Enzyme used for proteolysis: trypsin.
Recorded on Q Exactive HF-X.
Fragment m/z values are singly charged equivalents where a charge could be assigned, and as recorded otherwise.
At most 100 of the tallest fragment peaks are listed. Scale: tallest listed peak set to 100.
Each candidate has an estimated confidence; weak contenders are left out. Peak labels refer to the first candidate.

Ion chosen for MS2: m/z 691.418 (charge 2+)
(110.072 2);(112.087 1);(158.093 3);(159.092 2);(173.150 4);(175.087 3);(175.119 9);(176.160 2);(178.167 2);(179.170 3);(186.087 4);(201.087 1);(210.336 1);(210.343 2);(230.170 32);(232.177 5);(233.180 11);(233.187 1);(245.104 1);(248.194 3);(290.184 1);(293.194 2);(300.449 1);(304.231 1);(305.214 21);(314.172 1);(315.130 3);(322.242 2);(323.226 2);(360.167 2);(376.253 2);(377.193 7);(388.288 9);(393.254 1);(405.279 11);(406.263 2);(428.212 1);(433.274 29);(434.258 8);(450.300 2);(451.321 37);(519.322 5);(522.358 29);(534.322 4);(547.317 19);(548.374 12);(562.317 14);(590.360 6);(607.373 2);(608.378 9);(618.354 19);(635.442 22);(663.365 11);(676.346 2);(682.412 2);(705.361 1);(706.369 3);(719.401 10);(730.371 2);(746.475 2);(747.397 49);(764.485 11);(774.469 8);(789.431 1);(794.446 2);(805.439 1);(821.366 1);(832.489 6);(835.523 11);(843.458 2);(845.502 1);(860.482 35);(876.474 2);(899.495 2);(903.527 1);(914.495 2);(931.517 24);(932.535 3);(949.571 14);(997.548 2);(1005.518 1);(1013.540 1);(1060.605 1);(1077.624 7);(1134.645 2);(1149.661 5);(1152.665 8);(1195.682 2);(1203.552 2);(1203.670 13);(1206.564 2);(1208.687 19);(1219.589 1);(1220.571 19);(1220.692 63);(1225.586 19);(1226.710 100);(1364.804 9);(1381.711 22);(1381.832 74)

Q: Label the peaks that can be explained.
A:
y1 +K[TMTpro]: 451.321
y2 +A: 522.358
y3 +L: 635.442
y4 +E: 764.485
y5 +A: 835.523
y6 +N: 949.571
b1 +[TMTpro]-Q: 433.274
b2 +N: 547.317
b3 +A: 618.354
b4 +E: 747.397
b5 +L: 860.482
b6 +A: 931.517
y4-H2O: 746.475
y6-NH3: 932.535
b4-NH3: 730.371
b5-NH3: 843.458
b6-NH3: 914.495
a1: 405.279
a2: 519.322
a3: 590.360
a4: 719.401
a5: 832.489
a6: 903.527
p-H2O++: 682.412
p: 1381.832
internal AEL: 314.172
internal NAE: 315.130
internal NAEL: 428.212
tag ion: 305.214

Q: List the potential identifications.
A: [TMTpro]-QNAELAK[TMTpro], probability 0.99

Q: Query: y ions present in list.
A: y1, y2, y3, y4, y5 and y6.

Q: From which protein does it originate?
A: Ribosome-binding protein 1 (RRBP1, Q9P2E9), residues 820 to 826.